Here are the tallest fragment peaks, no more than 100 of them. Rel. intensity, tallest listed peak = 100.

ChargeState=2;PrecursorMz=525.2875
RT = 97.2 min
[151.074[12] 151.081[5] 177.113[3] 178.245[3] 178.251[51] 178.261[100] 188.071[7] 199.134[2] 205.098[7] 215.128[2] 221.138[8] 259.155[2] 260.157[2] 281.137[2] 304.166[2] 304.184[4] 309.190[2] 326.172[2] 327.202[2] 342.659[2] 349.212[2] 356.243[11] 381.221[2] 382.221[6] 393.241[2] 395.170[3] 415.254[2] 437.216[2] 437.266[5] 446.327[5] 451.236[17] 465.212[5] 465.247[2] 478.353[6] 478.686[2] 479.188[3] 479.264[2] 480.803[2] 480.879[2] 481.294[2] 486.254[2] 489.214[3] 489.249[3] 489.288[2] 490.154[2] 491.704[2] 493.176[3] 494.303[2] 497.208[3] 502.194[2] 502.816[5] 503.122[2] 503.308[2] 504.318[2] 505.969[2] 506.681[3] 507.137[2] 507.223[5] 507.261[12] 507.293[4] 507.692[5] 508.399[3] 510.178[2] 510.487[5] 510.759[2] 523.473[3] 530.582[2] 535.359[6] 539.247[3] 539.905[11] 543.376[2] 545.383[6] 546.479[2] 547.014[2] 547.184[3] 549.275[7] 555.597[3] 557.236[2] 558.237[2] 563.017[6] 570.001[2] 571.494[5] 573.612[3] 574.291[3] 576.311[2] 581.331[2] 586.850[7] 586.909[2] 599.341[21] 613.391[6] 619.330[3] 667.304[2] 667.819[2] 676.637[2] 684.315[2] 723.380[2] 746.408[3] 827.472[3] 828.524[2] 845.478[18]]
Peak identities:
205.098 y1
304.166 y2
451.236 y3
486.254 b5
581.331 b6-H2O
599.341 b6
746.408 b7
827.472 b8-H2O
845.478 b8
Best candidate: AVIDSIFVW
Chance of being right: 90%
Modified residues: none; Error: +1.1 ppm; Backbone bonds with an ion: 4 of 8; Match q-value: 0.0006; Source protein: Transmembrane protein 87B (TMEM87B, Q96K49); Residues the ladder does not order: A1-S5

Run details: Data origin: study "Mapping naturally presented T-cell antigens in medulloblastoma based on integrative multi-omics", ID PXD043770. Organism(s): Homo sapiens. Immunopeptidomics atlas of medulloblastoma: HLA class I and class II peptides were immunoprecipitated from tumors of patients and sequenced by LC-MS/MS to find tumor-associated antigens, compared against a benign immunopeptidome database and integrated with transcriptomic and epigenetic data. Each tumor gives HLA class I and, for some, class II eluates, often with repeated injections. The sample: material: brain tumor tissue; clinical group: medulloblastoma; extract: HLA class I immunoprecipitation (W6/32). The peptides were measured without protease digestion. Recorded with CID fragmentation (instrument: Orbitrap Fusion Lumos).